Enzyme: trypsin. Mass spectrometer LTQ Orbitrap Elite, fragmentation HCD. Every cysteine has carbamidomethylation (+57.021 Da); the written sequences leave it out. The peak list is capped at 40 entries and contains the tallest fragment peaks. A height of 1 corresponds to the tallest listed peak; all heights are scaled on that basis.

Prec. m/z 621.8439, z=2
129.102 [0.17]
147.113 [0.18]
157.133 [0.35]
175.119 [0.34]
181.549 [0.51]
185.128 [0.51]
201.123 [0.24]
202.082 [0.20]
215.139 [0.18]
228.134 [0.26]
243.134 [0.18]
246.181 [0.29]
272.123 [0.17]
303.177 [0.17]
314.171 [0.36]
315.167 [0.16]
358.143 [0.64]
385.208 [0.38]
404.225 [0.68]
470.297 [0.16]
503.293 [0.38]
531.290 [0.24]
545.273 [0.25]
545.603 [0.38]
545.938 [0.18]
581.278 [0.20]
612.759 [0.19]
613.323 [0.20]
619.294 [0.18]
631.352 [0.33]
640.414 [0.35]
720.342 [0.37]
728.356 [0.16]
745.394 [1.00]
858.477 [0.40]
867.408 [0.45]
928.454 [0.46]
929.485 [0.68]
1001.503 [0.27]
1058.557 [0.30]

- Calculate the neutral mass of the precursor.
  The value is 1241.673 Da, the product of (m/z − 1.00728) and 2.

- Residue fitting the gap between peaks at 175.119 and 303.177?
  Difference 128.058, in line with glutamine (Q) (residue mass 128.059).

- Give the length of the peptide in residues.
  Number of residues: 11.

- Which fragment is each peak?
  {"y1 +R": 175.119, "y2 +Q": 303.177, "y3 +T": 404.225, "y4 +V": 503.293, "y5 +Q": 631.352, "y6 +N": 745.394, "y7 +L": 858.477, "y9 +EA": 1058.557, "b2 +LA": 185.128, "b3 +E": 314.171, "b4 +A": 385.208, "a2": 157.133, "internal VT": 201.123, "internal LN": 228.134, "internal AEA": 272.123}

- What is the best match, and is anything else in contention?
  LAEALNQVTQR
Reliability: very strong, 99%

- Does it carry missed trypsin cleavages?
  No missed cleavages.

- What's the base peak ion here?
  Assignment for m/z 745.394: y6, i.e. the last 6 residues (NQVTQR), charge 1+.

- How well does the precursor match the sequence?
  m/z calculated: 621.8437. Resulting error: +0.4 ppm.

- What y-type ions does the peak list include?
  y1, y2, y3, y4, y5, y6, y7 and y9.